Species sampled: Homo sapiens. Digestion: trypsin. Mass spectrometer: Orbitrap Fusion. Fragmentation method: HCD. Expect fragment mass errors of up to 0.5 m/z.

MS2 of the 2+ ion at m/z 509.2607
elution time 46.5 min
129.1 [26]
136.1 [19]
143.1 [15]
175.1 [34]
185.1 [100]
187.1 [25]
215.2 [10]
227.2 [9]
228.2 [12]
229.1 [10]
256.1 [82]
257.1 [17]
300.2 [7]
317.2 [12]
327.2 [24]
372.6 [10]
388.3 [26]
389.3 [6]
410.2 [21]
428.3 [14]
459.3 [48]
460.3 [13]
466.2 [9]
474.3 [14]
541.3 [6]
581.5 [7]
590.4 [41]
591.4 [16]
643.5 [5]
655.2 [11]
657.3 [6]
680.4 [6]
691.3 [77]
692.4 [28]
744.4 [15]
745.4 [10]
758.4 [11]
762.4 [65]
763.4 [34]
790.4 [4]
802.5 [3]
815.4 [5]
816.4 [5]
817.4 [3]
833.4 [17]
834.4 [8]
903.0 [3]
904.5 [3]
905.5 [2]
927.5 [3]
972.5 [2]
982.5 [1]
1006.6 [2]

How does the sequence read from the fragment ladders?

Charge 2+ and m/z 509.2607 put the neutral mass of the precursor at 1016.507 Da.

For the y series, read from the C-terminus and start from water plus a proton (19.018):
y1 175.1: +156.1 = R
y3 317.2: +142.1 = tentatively A + A
y4 388.3: +71.1 = A
y5 459.3: +71.0 = A
y6 590.4: +131.1 = M
y7 691.3: +100.9 = T
y8 762.4: +71.1 = A
y9 833.4: +71.0 = A
y10 904.5: +71.1 = A
From the last y ion to the whole peptide (MH+): 113.0 = tentatively L/I

b series, N-terminal residue first, counted from a proton (1.007):
b2 185.1: +184.1 = a gap that could be A + L/I, or P + S
b3 256.1: +71.0 = A
b4 327.2: +71.1 = A
b5 428.3: +101.1 = T

These singly charged ions give only part of the sequence: (113.0 Da)AAATMAA(142.1 Da)R.

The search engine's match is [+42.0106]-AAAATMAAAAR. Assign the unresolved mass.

Gap 113.0 -> [+42.0106]-A (113.048)
Gap 142.1 -> AA (142.074)
Total: 1016.507 Da calculated, 1016.507 Da from the precursor.

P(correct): 0.99
Identified fragments:
b2 185.1
b3 256.1
y7 691.3
y8 762.4
y5 459.3
y6 590.4
y8 M+1 763.4
y1 175.1
y7 M+1 692.4
y4 388.3
b4 327.2
b5-18 410.2
y9 833.4
y6 M+1 591.4
y8-18 or a9 744.4
b5 428.3
y5 M+1 460.3
a3 or y2-18 228.2
y3 317.2
y9 M+1 834.4
y3-17 300.2
y4 M+1 389.3
b6-18 541.3
y9-17 816.4
y10 904.5
y9-17 M+1 817.4
y10 M+1 905.5